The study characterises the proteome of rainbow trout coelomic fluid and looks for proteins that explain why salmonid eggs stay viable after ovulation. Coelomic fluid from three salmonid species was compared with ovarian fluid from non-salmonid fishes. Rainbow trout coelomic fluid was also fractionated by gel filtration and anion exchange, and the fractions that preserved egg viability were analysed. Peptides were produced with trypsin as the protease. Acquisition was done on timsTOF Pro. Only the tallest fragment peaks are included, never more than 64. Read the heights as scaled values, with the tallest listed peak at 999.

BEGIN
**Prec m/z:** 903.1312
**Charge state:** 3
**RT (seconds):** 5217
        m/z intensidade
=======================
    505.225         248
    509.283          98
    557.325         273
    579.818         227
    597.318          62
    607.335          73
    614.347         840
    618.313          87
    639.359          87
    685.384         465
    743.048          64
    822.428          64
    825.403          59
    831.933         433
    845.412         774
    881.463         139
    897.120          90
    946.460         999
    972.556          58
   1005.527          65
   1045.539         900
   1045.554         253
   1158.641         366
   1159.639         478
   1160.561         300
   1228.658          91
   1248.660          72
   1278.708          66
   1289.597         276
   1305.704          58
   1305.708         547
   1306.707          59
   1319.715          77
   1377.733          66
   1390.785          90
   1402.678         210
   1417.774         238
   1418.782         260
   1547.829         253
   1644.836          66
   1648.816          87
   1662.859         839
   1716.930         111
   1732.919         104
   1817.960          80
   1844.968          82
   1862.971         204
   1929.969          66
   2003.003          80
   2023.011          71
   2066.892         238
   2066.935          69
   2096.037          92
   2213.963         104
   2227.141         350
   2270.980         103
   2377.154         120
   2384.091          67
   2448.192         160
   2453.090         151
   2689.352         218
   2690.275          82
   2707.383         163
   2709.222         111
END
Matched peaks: 557.325 -> y(5); 614.347 -> y(6) +G; 685.384 -> y(7) +A; 845.412 -> y(8) +C(+57.02); 946.460 -> y(9) +T; 1045.539 -> y(10) +V; 1160.561 -> y(11) +D; 1289.597 -> y(12) +E; 1402.678 -> y(13) +L; 607.335 -> b(5); 1045.554 -> b(9); 1158.641 -> b(10) +I; 579.818 -> b(10)(2+); 1305.708 -> b(11) +F; 1418.782 -> b(12) +L; 1547.829 -> b(13) +E; 1662.859 -> b(14) +D; 831.933 -> b(14)(2+); 881.463 -> b(15)(2+) +V; 1862.971 -> b(16) +T; 2023.011 -> b(17) +C(+57.02); 2377.154 -> b(21); 2448.192 -> b(22) +A; 597.318 -> y(6)-17; 1644.836 -> b(14)-18; 1844.968 -> b(16)-18; 1390.785 -> a(12); 897.120 -> parent-18(3+); 2707.383 -> parent; 505.225 -> FLED internal; 1159.639 -> b(10) isotope; 1306.707 -> b(11) isotope
Potential peptides:
1) WLAVHPQNVIFLEDVTC(+57.02)AGPEALK, near certain
PTMs: carbamidomethylation on C17; Elemental formula: C124H191N31O35S; Theoretical neutral mass: 2706.3840 Da; Mass error: -4.5 ppm; Bonds covered: 14 of 23; Protein: LRRCT domain-containing protein (A0A8D0CR31); Order not fixed by the main ion series: W1-H5, P6-V9, P20-E21, L23-K24